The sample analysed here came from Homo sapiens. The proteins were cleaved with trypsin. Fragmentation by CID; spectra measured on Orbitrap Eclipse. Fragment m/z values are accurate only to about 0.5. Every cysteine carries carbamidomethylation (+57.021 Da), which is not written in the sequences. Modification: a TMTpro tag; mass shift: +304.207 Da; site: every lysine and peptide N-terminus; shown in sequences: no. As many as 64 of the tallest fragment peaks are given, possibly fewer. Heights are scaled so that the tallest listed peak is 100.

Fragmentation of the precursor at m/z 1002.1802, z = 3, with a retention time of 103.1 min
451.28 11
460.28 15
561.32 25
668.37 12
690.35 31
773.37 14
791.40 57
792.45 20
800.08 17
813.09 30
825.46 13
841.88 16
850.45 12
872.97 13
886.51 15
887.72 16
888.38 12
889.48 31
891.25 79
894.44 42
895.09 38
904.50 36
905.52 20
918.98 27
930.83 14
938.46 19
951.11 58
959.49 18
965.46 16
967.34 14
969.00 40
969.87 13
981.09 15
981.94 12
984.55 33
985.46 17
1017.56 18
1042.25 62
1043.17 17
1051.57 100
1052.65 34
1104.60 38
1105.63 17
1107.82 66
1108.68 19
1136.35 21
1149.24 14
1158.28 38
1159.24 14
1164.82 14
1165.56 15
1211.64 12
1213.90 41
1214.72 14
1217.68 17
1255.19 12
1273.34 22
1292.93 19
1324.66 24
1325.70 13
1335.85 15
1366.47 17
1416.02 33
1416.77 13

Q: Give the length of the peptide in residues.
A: A total of 23 residues.

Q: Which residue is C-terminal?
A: Arginine (R).

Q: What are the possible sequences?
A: NDYQLICIQDGYLSLLTETGEVR
Confidence: very strong

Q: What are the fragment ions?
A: b6 1051.57; b16++ 1107.82; b15-H2O++ 1042.25; b13++ 951.11; y7 791.40; b12++ 894.44; b18-H2O++ 1213.90; y10 1104.60; b17++ 1158.28; y8 904.50; b6 13C 1052.65; b22++ 1416.02; y6 690.35; b11++ 813.09; y5 561.32; b8 1324.66; b19++ 1273.34; y8 13C 905.52; y7 13C 792.45; b5 938.46; y9 1017.56; y11 1217.68; y10 13C 1105.63; b21++ 1366.47; y4 460.28; y8-H2O 886.51; b17-H2O++ 1149.24; y7-H2O 773.37; b8 13C 1325.70; b4 825.46; b7 1211.64

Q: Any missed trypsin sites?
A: It has none.

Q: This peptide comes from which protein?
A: Eukaryotic translation initiation factor 5A-2 (EIF5A2, Q9GZV4), residues 87 to 109.

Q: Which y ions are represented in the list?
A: y4, y5, y6, y7, y8, y9, y10 and y11.